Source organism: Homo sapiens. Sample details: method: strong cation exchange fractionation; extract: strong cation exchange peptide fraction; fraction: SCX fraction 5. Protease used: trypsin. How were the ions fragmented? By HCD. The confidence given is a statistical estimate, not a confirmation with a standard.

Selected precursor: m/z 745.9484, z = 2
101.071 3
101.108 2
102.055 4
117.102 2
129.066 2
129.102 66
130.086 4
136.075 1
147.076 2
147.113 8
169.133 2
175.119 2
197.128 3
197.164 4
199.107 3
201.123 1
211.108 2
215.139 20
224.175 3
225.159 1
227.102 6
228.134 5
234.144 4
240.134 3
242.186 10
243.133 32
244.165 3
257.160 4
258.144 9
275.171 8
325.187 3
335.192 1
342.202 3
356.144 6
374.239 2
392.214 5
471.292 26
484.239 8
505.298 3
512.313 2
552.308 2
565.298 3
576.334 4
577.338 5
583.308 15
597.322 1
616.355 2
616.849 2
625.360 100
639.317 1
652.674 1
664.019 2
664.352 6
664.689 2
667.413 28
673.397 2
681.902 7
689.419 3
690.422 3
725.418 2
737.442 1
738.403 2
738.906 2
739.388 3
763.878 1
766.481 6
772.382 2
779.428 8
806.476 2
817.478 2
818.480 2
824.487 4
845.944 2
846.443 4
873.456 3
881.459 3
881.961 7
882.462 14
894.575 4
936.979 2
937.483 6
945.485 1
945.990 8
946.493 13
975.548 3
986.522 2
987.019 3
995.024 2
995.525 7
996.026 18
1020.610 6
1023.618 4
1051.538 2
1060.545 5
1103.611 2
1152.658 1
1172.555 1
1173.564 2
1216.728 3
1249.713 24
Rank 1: KIPEEKVPVPVQK - secure
Modifications: none; Intensity explained: 61%; Cleavages seen: 11 of 12; Source protein: Titin (TTN, Q8WZ42); Organism: Homo sapiens; Neutral mass: 1489.882 Da; Order not shown by the fragments: P8-V9
Ion assignments: 625.360 y11^2 | 129.102 y1-H2O | 667.413 y6 | 471.292 y4 | 1249.713 y11 | 583.308 PEEKV internal | 242.186 b2 | 258.144 y2-NH3 | 484.239 PEEK internal | 147.113 y1 | 275.171 y2 | 681.902 y12^2 | 766.481 y7 | 356.144 PEE internal | 227.102 PE internal | 1020.610 b9 | 228.134 VQ internal | 1023.618 y9 | 824.487 b7 | 257.160 y2-H2O | 894.575 y8 | 102.055 immonium E | 130.086 y1-NH3 | 101.071 immonium Q | 199.107 PE-CO internal | 325.187 PVQ internal | 197.128 VP internal | 1216.728 b11 | 224.175 b2-H2O | 616.849 y11-NH3^2 | 101.108 a1 | 512.313 y9^2 | 806.476 b7-H2O | 725.418 b6 | 374.239 y3 | 169.133 VP-CO internal | 616.355 y11-H2O^2 | 225.159 b2-NH3 | 737.442 parent-NH3^2 | 597.322 b5 | 1152.658 y10